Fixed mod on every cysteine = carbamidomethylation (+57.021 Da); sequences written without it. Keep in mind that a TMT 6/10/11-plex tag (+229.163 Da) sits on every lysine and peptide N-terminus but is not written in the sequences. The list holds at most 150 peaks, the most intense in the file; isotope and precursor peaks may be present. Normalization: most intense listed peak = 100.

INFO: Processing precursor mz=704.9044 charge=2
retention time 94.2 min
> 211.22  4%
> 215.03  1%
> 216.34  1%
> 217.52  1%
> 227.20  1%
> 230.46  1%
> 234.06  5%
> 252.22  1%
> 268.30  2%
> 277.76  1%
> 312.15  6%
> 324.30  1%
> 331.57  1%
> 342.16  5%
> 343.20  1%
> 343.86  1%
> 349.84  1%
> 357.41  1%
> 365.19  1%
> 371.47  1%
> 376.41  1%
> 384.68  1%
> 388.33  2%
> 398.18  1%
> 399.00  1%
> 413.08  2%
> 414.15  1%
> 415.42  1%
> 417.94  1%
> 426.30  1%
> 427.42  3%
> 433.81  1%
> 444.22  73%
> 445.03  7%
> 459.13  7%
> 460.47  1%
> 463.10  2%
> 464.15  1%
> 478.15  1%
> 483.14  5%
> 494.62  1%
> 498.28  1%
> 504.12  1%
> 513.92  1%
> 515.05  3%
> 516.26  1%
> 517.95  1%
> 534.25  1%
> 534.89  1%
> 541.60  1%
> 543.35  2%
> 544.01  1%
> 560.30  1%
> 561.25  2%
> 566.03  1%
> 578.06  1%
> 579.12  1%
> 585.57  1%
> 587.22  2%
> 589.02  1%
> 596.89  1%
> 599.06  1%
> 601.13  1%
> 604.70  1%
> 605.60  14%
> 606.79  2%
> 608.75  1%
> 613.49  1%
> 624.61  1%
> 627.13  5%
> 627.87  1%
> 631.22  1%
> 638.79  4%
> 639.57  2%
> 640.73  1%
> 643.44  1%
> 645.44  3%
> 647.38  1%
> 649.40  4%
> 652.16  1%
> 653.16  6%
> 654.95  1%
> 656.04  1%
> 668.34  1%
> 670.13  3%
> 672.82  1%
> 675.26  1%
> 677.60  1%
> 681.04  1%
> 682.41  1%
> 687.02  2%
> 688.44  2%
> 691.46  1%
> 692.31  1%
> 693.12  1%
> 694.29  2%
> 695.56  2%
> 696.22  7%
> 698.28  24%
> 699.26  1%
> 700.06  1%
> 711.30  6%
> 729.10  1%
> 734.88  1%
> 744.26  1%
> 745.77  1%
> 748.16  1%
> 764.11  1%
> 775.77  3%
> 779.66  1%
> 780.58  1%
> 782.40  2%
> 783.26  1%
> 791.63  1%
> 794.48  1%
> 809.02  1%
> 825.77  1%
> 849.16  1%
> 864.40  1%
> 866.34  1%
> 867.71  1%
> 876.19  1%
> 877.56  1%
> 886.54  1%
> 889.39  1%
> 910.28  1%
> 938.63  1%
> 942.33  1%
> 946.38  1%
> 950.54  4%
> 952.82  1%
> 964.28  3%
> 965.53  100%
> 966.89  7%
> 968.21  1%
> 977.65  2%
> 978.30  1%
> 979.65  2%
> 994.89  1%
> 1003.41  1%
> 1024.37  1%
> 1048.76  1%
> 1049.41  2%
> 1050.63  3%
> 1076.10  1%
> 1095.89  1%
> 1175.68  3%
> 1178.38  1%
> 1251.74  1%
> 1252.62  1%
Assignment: SAAPAAPAVPITN (high)
Modified residues: only the fixed ones; Precursor mass error: +1.3 ppm; Bonds covered: 6 of 12; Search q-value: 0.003; Source protein: Narbonolide/10-deoxymethynolide synthase PikA1 (PAPYR_8948, A0ABQ8U9J5)
Fragment matches:
ion	m/z
y2	234.06
y4	444.22
y7	711.30
y8	782.40
y10	950.54
b2	388.33
b3	459.13
b6	698.28
b9	965.53
b11	1175.68
y7-NH3	694.29
y4 isotope	445.03
b6 isotope	699.26
y8 isotope	783.26

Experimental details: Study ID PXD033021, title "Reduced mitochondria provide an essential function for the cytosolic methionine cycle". Sample source (organism): Paratrimastix pyriformis. Conditions of this sample: material: cells; tmt channels: differential centrifugation subcellular fractions (LOPIT). Cleavage enzyme: trypsin. The mass spectrometer used was Orbitrap Fusion, with CID as the fragmentation method. Fragment m/z values are accurate only to about 0.5.